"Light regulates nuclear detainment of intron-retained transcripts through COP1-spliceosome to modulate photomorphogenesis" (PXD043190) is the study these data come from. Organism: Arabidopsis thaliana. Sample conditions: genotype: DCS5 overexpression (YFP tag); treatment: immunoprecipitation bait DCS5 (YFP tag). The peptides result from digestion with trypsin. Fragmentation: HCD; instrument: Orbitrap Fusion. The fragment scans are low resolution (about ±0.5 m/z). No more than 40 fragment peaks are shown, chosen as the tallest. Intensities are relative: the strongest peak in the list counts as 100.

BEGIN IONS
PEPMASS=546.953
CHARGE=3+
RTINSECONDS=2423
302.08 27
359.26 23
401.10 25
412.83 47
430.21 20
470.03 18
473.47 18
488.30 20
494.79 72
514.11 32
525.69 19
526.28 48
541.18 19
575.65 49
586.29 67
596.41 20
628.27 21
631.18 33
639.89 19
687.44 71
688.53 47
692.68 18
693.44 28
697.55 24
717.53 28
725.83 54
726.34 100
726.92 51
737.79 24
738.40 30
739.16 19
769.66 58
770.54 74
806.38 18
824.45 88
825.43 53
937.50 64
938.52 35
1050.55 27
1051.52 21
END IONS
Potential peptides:
1) TSGDEVILHTGVAPSR, 0.99
Mods: none | Monoisotopic mass: 1637.8373 Da | Intensity explained: 57% | Neutral mass: 1637.837 Da | Specificity: one end was not made by the enzyme | Residues whose order the peaks leave open: G11-V12, P14-R16
Annotation: y3 (359.26); y8 2+ (412.83); y4 (430.21); y10 2+ (526.28); parent-H2O 3+ (541.18); y11 2+ (575.65); y6 (586.29); b12-H2O 2+ (596.41); y12 2+ (639.89); y7 (687.44); y13 2+ (697.55); y14 2+ (726.34); y15 2+ (769.66); y8-H2O (806.38); y8 (824.45); y8 isotope (825.43); y9 (937.50); y9 isotope (938.52); y10 (1050.55); y10 isotope (1051.52)